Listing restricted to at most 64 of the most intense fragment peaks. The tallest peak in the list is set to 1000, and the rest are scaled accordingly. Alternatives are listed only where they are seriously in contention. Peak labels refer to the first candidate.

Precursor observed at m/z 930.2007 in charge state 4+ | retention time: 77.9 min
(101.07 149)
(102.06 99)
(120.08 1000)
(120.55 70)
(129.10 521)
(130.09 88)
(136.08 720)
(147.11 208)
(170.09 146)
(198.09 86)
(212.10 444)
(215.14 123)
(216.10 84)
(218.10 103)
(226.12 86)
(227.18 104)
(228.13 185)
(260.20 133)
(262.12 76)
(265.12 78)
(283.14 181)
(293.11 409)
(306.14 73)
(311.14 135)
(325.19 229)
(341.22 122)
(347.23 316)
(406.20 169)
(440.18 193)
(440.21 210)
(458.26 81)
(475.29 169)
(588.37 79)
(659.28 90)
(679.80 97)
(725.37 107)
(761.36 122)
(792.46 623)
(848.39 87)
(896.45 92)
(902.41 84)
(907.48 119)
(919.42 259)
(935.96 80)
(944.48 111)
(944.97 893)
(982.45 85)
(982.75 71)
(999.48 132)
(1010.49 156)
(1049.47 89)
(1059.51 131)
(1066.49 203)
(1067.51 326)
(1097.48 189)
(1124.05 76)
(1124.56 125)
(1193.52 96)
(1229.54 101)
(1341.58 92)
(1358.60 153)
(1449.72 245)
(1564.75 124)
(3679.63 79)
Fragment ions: 120.08: imm. F, 944.97: y16++, 136.08: imm. Y, 792.46: y7, 129.10: y1-H2O, 212.10: internal PN, 293.11: internal YE, 1067.51: y18++, 347.23: y3, 919.42: b8, 1449.72: y12, 325.19: internal PNL, 440.21: internal PNLN[+0.9840], 147.11: y1, 1066.49: b9, 440.18: internal FYE, 228.13: internal LN, 283.14: internal FY-CO, 406.20: internal YEI, 475.29: y4, 1010.49: y17++, 1358.60: b11, 101.07: imm. Q, 311.14: internal FY, 260.20: y2, 1124.56: y19++ isotope, 1564.75: y13, 761.36: b6, 341.22: internal ILN, 907.48: y8, 725.37: y12++, 227.18: internal IL, 1229.54: b10, 102.06: imm. E, 679.80: b11++, 1341.58: b11-NH3, 896.45: y15++, 1049.47: b9-NH3, 130.09: y1-NH3, 848.39: b7, 198.09: internal QS-H2O, 216.10: internal QS, 902.41: b8-NH3, 458.26: y4-NH3, 935.96: y16-H2O++, 588.37: y5, 265.12: internal YE-CO, 262.12: b2, 1124.05: y19++, 306.14: internal SAF
Rank 1: FNKDQQSAFYEILNMPNLN[+0.9840]EEQRN[+0.9840]GFIQSLK (prob. 0.95)
Molecular formula: C164H249N43O54S | Monoisotopic mass: 3716.7781 Da | Mass error: -1.2 ppm | Explained intensity: 88% | Bonds covered: 21 of 30 | Source protein: Immunoglobulin G-binding protein A (spa, P38507) | Location: 100-130 | Organism: Staphylococcus aureus | Observed mass: 3716.774 Da | Order not shown by the fragments: F1-N2, K3-Q6, N17-L18, E20-R23, G25-F26

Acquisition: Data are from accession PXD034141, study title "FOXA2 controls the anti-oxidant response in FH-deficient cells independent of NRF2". The sample originates from Mus musculus. Proteolysis was carried out with trypsin. The instrument in this experiment was Q Exactive HF; ions were fragmented by HCD.